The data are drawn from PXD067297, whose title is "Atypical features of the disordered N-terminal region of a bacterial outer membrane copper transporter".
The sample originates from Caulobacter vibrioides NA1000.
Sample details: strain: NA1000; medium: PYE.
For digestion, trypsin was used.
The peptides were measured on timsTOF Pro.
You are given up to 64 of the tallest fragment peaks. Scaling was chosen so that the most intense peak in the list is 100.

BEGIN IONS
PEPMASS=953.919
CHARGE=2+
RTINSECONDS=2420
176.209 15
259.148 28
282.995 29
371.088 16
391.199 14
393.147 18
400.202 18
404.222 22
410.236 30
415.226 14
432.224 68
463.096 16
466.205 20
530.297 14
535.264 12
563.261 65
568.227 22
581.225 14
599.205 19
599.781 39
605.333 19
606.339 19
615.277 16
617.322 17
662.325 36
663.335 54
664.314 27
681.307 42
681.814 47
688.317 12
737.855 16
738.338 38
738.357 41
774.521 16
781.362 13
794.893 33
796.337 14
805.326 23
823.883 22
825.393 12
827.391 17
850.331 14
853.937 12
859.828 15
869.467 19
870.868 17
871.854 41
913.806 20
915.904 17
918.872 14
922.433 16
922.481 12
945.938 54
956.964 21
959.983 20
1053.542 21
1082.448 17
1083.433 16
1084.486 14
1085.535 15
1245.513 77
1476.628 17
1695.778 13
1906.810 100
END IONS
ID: GFQVMVYC(cam)SDDPVYAR (0.65)
Peaks accounted for: 605.333 (y5), 922.433 (y8), 1082.448 (y9), 1245.513 (y10), 432.224 (b4), 563.261 (b5), 662.325 (b6), 825.393 (b7), 535.264 (a5)